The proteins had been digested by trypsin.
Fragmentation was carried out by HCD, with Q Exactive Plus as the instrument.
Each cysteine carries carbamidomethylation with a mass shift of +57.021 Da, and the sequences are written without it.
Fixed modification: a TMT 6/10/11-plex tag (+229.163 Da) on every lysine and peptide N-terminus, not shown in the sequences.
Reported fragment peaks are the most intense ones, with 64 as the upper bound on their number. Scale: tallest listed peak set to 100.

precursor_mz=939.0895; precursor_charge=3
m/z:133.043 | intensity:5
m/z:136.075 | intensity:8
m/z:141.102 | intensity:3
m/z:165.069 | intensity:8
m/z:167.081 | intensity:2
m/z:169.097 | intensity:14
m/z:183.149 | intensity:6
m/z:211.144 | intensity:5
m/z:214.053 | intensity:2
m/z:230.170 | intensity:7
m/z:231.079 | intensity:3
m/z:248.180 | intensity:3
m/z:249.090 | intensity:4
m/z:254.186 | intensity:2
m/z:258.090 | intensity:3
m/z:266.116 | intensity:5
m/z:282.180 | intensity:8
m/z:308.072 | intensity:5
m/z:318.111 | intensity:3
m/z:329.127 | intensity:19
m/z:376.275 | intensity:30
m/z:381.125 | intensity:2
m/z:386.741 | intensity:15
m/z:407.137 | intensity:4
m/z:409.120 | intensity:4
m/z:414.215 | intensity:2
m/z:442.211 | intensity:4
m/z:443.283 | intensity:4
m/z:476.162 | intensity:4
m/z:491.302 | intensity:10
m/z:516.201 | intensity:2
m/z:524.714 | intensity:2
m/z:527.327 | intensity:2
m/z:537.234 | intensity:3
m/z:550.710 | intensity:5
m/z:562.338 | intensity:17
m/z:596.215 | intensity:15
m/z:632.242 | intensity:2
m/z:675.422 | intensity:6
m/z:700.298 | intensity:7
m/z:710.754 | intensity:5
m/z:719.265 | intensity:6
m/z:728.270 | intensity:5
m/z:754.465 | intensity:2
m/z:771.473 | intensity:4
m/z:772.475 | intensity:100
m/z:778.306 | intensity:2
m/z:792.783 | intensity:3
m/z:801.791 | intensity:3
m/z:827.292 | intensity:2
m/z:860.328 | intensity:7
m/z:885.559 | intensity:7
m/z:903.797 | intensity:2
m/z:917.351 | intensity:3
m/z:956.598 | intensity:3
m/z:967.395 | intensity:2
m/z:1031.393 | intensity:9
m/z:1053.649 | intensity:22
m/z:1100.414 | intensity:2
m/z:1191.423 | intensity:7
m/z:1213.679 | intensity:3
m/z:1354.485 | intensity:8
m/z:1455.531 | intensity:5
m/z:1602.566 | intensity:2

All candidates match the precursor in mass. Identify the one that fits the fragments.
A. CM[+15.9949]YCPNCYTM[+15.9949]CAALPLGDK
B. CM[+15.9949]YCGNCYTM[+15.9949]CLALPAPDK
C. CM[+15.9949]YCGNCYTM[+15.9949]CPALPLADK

The answer is C.

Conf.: 99%
Annotated peaks: y1 376.275, y2 491.302, y3 562.338, y4 675.422, y5 772.475, y5^2 386.741, y6 885.559, y6^2 443.283, y7 956.598, y8 1053.649, y8^2 527.327, y9 1213.679, b2 537.234, b3 700.298, b4 860.328, b5 917.351, b6 1031.393, b7 1191.423, b8 1354.485, b9 1455.531, b10 1602.566, y5-H2O 754.465, b6-CH4SO 967.395, int PA-CO 141.102, int PA 169.097, int LP-CO 183.149, int LP 211.144, int TM[+15.9949]-H2O 231.079, int TM[+15.9949] 249.090, int CP 258.090, int PAL 282.180, int M[+15.9949]C 308.072, int CPA 329.127, int YCG 381.125, int TM[+15.9949]C 409.120, int CPAL 442.211, int M[+15.9949]CPA 476.162, Imm-C(cam) 133.043, Imm-Y 136.075, tag ion 230.170